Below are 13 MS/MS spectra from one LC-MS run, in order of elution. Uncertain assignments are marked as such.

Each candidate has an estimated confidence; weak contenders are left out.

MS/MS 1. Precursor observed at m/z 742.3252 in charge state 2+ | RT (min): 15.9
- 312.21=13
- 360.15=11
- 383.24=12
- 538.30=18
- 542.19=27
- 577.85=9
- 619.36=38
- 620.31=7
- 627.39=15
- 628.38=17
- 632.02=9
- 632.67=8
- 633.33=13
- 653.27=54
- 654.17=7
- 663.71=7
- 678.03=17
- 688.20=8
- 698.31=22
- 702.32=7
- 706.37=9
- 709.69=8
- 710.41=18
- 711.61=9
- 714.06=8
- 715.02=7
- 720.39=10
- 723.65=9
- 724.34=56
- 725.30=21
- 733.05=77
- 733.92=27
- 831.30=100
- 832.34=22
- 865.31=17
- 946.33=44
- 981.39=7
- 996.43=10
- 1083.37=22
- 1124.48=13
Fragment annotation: none made
What it could be: no confident match
Observed mass: 1482.636 Da

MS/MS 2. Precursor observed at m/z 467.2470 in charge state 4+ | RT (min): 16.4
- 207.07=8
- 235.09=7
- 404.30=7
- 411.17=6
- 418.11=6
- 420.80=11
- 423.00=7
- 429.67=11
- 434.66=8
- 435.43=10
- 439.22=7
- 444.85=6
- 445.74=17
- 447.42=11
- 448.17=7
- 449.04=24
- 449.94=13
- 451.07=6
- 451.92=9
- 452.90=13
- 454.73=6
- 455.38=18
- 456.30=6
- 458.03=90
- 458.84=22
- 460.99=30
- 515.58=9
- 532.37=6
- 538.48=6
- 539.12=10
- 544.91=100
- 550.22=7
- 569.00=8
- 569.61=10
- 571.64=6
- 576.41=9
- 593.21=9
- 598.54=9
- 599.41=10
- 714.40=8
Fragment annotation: none made
What it could be: not identified
Observed mass: 1864.959 Da

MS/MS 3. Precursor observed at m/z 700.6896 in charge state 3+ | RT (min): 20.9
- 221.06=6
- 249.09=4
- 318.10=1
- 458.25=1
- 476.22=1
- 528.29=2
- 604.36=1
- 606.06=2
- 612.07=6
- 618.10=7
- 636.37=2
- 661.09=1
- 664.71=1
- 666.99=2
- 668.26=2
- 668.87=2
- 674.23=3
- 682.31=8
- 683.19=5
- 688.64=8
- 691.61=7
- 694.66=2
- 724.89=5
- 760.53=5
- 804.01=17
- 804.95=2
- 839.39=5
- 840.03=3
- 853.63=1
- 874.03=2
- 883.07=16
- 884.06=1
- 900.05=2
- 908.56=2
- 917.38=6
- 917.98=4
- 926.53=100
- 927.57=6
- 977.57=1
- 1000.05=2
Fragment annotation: none made
What it could be: no reliable match
Observed mass: 2099.047 Da

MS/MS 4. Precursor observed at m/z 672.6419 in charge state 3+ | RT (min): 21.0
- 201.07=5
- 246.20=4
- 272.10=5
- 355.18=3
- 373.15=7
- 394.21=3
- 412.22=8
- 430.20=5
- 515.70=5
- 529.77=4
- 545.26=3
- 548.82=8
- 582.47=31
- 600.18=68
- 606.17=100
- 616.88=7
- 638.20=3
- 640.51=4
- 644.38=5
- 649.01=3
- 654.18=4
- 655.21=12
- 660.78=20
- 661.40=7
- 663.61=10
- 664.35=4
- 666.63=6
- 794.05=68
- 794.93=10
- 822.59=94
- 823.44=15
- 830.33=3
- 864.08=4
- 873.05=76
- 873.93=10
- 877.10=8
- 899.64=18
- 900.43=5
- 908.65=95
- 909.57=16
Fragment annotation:
- 201.07: b2
- 246.20: y2
- 272.10: b3
- 355.18: b4-H2O
- 373.15: b4
- 412.22: b5-H2O
- 430.20: b5
- 515.70: y9^2
- 582.47: y16^3
- 606.17: y17^3
- 616.88: y11^2
- 794.05: y14^2
- 822.59: y15^2
- 873.05: y16^2
- 899.64: y17-H2O^2
- 908.65: y17^2
What it could be:
#1 SLATGPEQSDIC[+57.0215]HTGSEAR, 90%
Modifications: carbamidomethylation on C12
Calculated monoisotopic mass: 2014.9014 Da
Matched intensity: 69%
Observed mass: 2014.904 Da

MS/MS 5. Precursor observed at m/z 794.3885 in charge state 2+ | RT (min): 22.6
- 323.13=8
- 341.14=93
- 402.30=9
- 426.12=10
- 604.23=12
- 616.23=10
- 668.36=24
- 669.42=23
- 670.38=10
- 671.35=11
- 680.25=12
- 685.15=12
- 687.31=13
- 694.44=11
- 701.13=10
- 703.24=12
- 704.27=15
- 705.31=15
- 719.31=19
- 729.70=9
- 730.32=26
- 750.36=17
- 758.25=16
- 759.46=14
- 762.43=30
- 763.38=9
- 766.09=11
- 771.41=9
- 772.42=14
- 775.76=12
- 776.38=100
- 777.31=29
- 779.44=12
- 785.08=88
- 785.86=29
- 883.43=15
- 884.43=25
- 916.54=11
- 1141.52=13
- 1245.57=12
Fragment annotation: none made
What it could be: unknown
Observed mass: 1586.762 Da

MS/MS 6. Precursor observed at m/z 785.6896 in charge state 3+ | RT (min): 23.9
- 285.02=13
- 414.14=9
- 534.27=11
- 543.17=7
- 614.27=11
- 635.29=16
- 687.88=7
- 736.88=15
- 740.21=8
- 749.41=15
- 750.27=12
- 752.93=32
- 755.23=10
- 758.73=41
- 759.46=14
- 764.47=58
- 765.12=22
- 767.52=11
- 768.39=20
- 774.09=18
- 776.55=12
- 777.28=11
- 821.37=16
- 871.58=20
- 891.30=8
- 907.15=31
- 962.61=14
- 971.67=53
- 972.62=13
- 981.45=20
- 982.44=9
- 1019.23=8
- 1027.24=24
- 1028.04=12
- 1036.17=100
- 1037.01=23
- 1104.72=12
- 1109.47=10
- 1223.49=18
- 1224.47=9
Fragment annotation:
- 285.02: b2
- 414.14: b3
- 534.27: y5
- 543.17: b4
- 614.27: b5
- 635.29: y6
- 687.88: b11^2
- 736.88: y18^3 or b18^3
- 758.73: b12-H2O^2
- 777.28: b6
- 821.37: y7
- 871.58: y14^2
- 891.30: b7
- 907.15: y15^2
- 971.67: y16^2
- 981.45: y8
- 982.44: y8 isotope
- 1036.17: y17^2
- 1104.72: y18^2
- 1109.47: y9
- 1223.49: y10
- 1224.47: y10 isotope
What it could be:
#1 M[+15.9949]HEEAYNKLNQC[+57.0215]WTTTQGK, 98%
Modifications: oxidation on M1 and carbamidomethylation on C12
Calculated monoisotopic mass: 2354.0420 Da
Matched intensity: 58%
Observed mass: 2354.047 Da

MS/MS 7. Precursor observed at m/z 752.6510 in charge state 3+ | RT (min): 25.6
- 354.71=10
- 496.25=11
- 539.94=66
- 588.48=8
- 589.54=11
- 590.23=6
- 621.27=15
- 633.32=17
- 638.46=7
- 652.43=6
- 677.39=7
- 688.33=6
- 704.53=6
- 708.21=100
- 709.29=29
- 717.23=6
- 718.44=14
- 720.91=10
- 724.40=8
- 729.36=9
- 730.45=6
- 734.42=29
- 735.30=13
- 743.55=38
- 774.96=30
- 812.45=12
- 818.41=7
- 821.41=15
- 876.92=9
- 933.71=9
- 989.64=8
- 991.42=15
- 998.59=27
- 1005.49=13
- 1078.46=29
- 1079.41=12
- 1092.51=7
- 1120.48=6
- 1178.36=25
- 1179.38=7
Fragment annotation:
- 539.94: b9^2
- 590.23: y10^2
- 633.32: y5
- 688.33: b6
- 812.45: b14^2
- 818.41: b7-NH3
- 1078.46: b9
- 1178.36: y10
- 1179.38: y10 isotope
What it could be:
#1 M[+15.9949]NVPETM[+15.9949]NEVLDMSDDEVR, 30%
#2 another sequence or form, 70%
Observed mass: 2254.931 Da

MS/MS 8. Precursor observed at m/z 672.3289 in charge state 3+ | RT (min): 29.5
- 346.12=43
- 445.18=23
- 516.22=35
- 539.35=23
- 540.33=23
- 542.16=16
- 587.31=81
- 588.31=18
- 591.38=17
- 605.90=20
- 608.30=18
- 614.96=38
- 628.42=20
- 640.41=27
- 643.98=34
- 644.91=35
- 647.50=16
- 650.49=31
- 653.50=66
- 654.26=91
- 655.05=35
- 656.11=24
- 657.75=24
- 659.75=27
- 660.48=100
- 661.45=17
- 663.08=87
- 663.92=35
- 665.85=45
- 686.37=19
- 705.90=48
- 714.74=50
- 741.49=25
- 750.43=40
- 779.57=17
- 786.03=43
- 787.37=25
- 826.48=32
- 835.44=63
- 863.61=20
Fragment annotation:
- 346.12: y3
- 445.18: y4
- 516.22: y5
- 587.31: y6
- 588.31: y6 isotope
- 605.90: b11-H2O^2
- 614.96: b11^2
- 654.26: y13^2
- 686.37: y7
- 714.74: b13^2
- 741.49: b14-H2O^2
- 750.43: b14^2
- 786.03: b15^2
- 787.37: y8
- 835.44: b16^2
What it could be:
#1 LHC[+57.0215]PEAGFSTQTVAAVGNR, 90%
Modifications: carbamidomethylation on C3
Calculated monoisotopic mass: 2013.9691 Da
Matched intensity: 42%
Observed mass: 2013.965 Da

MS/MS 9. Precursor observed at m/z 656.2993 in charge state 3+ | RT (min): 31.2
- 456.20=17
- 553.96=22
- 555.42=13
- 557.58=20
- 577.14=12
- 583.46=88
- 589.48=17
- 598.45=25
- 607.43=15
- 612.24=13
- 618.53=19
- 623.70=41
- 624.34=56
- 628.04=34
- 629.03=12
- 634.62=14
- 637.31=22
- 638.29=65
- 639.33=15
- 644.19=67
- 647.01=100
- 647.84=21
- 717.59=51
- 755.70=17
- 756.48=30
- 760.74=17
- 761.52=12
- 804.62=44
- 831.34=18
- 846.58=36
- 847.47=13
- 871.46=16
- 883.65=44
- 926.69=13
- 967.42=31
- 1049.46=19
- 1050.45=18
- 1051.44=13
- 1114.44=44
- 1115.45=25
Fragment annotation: none made
What it could be: none found
Observed mass: 1965.876 Da

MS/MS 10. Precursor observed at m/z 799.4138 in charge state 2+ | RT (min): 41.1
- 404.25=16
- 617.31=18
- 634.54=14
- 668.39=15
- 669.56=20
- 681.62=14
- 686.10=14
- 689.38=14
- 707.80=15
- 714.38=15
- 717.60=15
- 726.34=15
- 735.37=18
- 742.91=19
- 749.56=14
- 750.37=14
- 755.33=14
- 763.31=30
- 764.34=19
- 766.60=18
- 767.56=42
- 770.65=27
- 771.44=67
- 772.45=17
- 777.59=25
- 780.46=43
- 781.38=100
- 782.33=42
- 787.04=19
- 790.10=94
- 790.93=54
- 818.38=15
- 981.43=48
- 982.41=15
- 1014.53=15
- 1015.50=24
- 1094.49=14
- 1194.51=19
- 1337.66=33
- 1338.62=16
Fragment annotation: none made
What it could be: not identified
Observed mass: 1596.813 Da

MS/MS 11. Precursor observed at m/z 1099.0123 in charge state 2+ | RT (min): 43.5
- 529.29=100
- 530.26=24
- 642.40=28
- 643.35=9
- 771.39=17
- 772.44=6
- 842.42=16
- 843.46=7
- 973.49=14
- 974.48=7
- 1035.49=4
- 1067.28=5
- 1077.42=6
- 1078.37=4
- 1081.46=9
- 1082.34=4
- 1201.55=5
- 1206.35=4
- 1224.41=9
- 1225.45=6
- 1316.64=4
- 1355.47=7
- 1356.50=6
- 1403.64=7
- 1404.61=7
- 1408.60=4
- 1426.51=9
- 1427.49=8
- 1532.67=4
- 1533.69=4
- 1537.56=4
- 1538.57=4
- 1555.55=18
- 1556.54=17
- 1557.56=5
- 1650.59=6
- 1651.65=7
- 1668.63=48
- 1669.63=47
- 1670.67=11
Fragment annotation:
- 529.29: y5
- 530.26: y5 isotope
- 642.40: y6
- 643.35: y6 isotope
- 771.39: y7
- 772.44: y7 isotope
- 842.42: y8
- 843.46: y8 isotope
- 973.49: y9
- 974.48: y9 isotope
- 1077.42: b9-H2O
- 1201.55: y11
- 1206.35: b10-H2O
- 1224.41: b10
- 1225.45: b10 isotope
- 1316.64: y12
- 1355.47: b11
- 1356.50: b11 isotope
- 1403.64: y13
- 1404.61: y13 isotope
- 1408.60: b12-H2O
- 1426.51: b12
- 1427.49: b12 isotope
- 1532.67: y14
- 1533.69: y14 isotope
- 1537.56: b13-H2O
- 1555.55: b13
- 1556.54: b13 isotope
- 1650.59: b14-H2O
- 1668.63: b14
- 1669.63: b14 isotope
What it could be:
#1 EYLMQESDVEMAEIPASVR, 99%
Modifications: none
Calculated monoisotopic mass: 2196.0079 Da
Matched intensity: 90%
Observed mass: 2196.010 Da

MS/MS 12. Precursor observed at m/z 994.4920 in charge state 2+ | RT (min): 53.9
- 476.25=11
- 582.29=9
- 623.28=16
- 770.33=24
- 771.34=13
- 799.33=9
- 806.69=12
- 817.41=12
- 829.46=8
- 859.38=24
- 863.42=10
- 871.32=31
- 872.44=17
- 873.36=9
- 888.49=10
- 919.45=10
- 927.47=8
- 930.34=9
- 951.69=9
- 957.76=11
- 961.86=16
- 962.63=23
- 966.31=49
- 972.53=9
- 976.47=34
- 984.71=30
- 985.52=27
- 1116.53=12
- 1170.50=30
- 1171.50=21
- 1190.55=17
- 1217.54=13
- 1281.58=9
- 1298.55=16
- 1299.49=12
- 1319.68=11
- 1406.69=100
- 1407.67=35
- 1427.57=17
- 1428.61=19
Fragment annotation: none made
What it could be: no peptide assigned
Observed mass: 1986.969 Da

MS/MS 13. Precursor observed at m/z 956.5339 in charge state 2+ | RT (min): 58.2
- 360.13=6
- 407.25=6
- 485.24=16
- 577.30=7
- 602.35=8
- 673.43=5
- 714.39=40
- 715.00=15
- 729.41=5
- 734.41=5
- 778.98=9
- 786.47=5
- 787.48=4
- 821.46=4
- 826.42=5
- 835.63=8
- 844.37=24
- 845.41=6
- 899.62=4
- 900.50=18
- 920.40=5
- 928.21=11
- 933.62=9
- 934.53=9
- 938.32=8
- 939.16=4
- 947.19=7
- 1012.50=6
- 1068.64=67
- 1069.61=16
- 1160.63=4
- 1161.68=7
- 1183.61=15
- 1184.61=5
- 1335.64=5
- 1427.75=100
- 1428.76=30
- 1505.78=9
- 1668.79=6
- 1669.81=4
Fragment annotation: none made
What it could be: no peptide assigned
Observed mass: 1911.053 Da

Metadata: Synthetic tryptic peptides representing human proteins were made in pools of about 1,000 peptides and measured by LC-MS/MS. Runs differ by peptide pool and by fragmentation method (HCD, CID, ETD, EThCD), to build a spectral library for deep-learning spectrum prediction. Which instrument and fragmentation? Orbitrap Fusion ETD and CID. MS2 resolution: low (0.5 m/z tolerance). Material: synthetic peptides.